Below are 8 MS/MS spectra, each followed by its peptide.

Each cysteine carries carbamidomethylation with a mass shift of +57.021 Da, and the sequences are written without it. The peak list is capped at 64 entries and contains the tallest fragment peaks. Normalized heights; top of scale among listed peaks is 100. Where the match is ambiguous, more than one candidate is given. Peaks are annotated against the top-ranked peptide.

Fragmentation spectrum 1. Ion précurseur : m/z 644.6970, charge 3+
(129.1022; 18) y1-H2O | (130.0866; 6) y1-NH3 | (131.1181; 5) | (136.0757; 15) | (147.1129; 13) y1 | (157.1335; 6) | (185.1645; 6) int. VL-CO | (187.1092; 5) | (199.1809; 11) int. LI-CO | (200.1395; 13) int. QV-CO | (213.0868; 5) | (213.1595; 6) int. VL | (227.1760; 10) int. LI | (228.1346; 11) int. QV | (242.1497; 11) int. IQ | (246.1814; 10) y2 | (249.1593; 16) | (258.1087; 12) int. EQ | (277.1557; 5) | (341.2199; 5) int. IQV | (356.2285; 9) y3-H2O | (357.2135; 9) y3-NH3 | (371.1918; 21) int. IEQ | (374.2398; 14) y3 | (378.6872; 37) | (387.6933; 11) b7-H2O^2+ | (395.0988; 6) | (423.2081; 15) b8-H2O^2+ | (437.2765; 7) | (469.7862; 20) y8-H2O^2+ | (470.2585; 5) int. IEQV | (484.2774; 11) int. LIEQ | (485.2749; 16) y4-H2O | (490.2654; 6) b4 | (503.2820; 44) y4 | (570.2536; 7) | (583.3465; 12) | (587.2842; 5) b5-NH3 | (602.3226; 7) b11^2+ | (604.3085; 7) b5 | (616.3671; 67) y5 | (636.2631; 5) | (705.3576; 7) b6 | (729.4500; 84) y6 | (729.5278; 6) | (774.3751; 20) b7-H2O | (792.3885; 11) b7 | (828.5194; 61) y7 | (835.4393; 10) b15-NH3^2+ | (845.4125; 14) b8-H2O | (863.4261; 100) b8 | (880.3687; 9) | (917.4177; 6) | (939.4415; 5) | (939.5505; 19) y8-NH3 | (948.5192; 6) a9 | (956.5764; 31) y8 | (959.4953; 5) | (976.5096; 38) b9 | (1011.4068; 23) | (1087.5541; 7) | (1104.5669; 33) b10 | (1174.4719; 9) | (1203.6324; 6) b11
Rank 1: KFDVNTSAIQVLIEQVK
Est. probability: 0.99
Could also be: none
Formula: C87H146N22O27
Calculated monoisotopic mass: 1931.0728 Da
Share of listed intensity explained: 81%
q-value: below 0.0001

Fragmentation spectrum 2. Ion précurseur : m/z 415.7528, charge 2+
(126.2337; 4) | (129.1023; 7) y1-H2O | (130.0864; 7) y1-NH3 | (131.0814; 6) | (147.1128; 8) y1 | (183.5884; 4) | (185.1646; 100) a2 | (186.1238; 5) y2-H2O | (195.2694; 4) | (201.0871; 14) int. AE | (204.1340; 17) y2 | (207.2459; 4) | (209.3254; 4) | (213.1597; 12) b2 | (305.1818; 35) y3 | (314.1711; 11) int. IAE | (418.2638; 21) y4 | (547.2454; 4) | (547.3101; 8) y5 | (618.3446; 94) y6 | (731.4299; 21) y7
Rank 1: VIAELTGK
Est. probability: 0.99
Could also be: none
Formula: C37H67N9O12
Calculated monoisotopic mass: 829.4909 Da
Share of listed intensity explained: 92%
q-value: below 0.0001

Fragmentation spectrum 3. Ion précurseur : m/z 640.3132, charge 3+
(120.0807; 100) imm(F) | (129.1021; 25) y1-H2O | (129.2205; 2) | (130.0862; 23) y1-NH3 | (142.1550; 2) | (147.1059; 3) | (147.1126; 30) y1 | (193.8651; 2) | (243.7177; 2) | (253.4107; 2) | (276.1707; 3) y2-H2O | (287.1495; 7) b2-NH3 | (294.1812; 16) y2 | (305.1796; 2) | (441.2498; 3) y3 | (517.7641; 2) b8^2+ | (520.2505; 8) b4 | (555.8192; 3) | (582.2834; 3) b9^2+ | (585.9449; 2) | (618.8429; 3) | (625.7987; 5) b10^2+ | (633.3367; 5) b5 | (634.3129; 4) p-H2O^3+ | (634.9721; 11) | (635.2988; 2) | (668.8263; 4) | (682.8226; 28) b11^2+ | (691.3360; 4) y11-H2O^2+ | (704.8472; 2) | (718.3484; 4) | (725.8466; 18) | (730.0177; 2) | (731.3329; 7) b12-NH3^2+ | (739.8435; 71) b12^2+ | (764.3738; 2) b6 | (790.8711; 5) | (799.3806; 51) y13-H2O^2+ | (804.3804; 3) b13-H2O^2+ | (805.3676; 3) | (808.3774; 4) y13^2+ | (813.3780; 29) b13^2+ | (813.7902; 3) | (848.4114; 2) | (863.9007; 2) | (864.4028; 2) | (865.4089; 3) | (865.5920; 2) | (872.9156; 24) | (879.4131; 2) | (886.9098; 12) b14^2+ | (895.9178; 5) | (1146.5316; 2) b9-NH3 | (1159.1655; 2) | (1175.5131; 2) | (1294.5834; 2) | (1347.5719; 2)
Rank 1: FRSELMNRESNNFFK
Est. probability: 0.99
Could also be: none
Formula: C84H127N25O25S
Calculated monoisotopic mass: 1917.9156 Da
Share of listed intensity explained: 78%
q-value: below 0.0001

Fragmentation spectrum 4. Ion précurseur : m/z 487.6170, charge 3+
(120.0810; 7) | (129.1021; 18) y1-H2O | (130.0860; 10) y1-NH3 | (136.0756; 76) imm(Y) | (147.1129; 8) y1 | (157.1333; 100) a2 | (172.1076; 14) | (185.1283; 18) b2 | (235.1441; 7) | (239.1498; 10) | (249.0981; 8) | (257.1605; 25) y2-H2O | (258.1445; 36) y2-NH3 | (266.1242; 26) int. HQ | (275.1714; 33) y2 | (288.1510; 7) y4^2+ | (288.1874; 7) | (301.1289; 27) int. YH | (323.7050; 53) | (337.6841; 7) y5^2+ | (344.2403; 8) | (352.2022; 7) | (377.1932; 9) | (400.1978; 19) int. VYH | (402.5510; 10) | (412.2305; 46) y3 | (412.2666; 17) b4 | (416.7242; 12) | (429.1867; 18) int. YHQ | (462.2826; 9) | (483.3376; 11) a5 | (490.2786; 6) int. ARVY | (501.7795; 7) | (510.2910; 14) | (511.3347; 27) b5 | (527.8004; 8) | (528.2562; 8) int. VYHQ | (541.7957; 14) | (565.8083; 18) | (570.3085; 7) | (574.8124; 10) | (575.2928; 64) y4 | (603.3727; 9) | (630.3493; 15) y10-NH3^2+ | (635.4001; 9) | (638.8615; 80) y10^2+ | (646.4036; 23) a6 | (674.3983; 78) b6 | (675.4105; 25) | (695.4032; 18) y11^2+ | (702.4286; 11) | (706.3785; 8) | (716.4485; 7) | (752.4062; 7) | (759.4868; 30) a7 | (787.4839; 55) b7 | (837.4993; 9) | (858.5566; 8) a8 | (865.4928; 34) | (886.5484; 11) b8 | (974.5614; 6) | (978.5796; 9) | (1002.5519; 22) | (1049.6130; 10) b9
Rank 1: AIARVYIVYHQK
Est. probability: 0.99
Could also be: none
Formula: C69H109N19O16
Calculated monoisotopic mass: 1459.8300 Da
Share of listed intensity explained: 70%
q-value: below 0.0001

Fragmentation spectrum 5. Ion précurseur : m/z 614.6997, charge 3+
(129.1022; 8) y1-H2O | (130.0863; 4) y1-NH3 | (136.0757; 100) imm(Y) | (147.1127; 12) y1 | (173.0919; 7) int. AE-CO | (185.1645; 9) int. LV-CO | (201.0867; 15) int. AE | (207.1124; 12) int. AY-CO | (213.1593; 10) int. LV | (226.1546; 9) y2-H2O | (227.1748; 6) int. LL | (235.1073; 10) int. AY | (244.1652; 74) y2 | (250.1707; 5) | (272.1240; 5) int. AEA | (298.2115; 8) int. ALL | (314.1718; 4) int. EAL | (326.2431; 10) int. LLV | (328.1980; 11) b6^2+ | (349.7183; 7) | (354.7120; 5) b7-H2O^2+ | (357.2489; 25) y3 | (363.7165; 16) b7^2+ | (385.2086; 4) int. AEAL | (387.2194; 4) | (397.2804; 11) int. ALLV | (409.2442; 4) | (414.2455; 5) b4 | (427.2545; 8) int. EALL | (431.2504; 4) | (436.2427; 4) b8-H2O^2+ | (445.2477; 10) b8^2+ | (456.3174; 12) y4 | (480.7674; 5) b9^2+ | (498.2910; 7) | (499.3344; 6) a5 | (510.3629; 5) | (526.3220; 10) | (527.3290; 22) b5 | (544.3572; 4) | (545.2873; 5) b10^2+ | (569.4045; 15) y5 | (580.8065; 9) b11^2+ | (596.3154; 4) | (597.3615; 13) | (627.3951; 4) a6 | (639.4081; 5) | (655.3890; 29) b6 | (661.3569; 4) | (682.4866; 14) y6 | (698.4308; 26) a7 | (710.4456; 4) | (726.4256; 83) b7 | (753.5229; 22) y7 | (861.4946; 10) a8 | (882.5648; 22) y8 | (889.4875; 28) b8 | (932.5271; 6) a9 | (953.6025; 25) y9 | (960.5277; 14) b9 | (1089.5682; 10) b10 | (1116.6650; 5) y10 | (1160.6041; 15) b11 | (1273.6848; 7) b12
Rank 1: SRLGIQAYAEALLVIPK
Est. probability: 0.99
Could also be: none
Formula: C85H144N22O23
Calculated monoisotopic mass: 1841.0775 Da
Share of listed intensity explained: 91%
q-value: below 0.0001

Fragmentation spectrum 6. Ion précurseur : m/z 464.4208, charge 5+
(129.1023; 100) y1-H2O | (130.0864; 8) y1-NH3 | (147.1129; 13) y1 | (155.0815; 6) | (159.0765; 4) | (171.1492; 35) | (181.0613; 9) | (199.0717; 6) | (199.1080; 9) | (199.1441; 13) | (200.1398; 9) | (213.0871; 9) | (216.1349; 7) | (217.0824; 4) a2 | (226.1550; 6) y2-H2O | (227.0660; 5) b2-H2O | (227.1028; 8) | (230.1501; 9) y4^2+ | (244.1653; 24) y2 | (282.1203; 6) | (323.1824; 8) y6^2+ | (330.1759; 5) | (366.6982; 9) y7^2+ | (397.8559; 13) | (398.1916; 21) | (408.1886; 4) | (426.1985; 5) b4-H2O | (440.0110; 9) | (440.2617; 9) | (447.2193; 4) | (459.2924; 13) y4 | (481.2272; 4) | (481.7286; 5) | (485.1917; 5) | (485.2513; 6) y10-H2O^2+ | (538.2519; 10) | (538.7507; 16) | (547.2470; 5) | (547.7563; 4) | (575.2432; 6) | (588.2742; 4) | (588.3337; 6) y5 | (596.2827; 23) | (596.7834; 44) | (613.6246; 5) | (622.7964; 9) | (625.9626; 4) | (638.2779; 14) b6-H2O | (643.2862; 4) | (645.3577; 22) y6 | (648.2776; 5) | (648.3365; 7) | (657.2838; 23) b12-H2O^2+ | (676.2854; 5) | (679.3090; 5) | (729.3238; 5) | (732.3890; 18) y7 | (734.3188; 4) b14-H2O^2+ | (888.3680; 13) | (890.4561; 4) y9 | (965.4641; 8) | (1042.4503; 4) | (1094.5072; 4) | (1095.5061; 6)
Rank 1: EDAKPDTSDRSEPGTSGESKPK
Est. probability: 0.90
Could also be: none
Formula: C93H152N28O41
Calculated monoisotopic mass: 2317.0670 Da
Share of listed intensity explained: 43%
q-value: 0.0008

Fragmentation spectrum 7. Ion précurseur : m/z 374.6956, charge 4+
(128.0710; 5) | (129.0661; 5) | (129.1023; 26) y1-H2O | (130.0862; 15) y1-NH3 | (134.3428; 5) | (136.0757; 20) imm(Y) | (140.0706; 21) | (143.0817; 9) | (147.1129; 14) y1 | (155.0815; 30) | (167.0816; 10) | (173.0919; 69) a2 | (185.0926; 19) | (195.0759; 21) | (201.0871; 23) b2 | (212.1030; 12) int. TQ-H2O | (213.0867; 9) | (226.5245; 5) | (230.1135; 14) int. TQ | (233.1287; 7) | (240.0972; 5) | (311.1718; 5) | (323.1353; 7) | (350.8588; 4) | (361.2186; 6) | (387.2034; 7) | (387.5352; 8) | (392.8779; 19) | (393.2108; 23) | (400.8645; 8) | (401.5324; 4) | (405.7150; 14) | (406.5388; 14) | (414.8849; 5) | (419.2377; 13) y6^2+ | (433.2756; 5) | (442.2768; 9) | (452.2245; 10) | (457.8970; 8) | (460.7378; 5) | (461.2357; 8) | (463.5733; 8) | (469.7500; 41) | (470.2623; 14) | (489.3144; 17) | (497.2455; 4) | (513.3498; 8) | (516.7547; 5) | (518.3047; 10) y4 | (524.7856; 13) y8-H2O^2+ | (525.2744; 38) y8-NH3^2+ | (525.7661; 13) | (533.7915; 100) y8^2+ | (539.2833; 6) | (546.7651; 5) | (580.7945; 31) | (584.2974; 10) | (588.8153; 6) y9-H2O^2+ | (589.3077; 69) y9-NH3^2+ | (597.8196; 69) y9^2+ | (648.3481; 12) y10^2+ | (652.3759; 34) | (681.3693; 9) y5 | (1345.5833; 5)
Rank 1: AETQQTRYSQRK
Est. probability: 0.99
Could also be: none
Formula: C61H102N22O22
Calculated monoisotopic mass: 1494.7539 Da
Share of listed intensity explained: 51%
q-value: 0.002

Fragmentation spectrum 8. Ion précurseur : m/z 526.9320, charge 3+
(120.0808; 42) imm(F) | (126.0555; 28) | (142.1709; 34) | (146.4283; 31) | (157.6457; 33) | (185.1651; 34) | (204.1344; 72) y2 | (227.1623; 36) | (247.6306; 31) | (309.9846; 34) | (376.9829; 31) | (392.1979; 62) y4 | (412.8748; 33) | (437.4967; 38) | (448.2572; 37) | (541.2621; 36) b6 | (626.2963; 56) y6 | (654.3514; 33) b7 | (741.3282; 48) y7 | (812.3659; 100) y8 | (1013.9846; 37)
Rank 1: GPTVADLLADSFGMGK
Est. probability: 0.90
Could also be: none
Formula: C69H111N17O23S
Calculated monoisotopic mass: 1577.7759 Da
Share of listed intensity explained: 51%
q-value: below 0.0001

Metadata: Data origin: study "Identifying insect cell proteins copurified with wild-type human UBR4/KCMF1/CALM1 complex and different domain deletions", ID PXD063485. The sample derives from Trichoplusia ni. Human UBR4/KCMF1/CALM1 E4 ubiquitin ligase complexes (wild type and deletions of the KCMF1 ZZ-DZB domain, the UBR4 BS2 domain or the UBR4 UBL domain) were purified from insect cells. LC-MS identified insect proteins that copurify with the complexes, looking for proteins lost on domain deletion. Digests with three proteases were used to map the native N-termini of the copurified proteins. Each run is a combined search result covering several complex variants. Experimental condition: strain: High Five cells; material: purified recombinant human UBR4/KCMF1/CALM1 complex with copurified insect proteins; extract: HisTrap affinity and size-exclusion purification. Enzyme: trypsin. Mass spectrometer Orbitrap Exploris 480, fragmentation HCD.